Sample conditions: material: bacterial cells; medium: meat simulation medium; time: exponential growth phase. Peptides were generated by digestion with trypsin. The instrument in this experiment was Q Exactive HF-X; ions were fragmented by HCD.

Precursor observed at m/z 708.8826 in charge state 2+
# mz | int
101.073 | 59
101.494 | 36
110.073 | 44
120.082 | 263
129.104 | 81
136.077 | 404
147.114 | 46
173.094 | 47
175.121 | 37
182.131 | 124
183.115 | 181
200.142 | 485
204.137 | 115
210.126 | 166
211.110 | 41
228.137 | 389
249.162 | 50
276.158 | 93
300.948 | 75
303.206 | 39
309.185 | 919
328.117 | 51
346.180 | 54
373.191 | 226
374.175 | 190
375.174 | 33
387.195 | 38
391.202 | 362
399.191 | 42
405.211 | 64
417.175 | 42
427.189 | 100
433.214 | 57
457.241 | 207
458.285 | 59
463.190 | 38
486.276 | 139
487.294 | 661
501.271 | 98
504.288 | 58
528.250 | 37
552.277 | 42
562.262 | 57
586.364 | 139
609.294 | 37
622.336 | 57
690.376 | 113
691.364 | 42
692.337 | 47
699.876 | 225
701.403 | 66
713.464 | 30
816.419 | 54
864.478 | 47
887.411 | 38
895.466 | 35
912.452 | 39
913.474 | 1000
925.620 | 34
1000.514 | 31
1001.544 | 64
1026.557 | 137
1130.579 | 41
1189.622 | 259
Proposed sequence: QVYLPDDVPSVGK (0.99)
PTMs: none
Monoisotopic mass: 1415.7296 Da
Error: +14.8 ppm
Backbone bonds with an ion: 9 of 12
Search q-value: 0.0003
Residues whose order the peaks leave open: Q1-V2, P9-S10
Marked peaks:
147.114,y_1+
204.137,y_2+
303.206,y_3+
487.294,y_5+
586.364,y_6+
816.419,y_8+
913.474,y_9+
457.241,y_9++
1026.557,y_10+
1189.622,y_11+
228.137,b_2+
391.202,b_3+
504.288,b_4+
129.104,y_1-H2O+
895.466,y_9-H2O+
210.126,b_2-H2O+
211.110,b_2-NH3+
373.191,b_3-H2O+
374.175,b_3-NH3+
486.276,b_4-H2O+
912.452,b_8-H2O+
101.073,a_1+
200.142,a_2+
699.876,p-H2O++
328.117,int(PDD)
399.191,int(DVPS)
427.189,int(PDDV)
136.077,imm. Y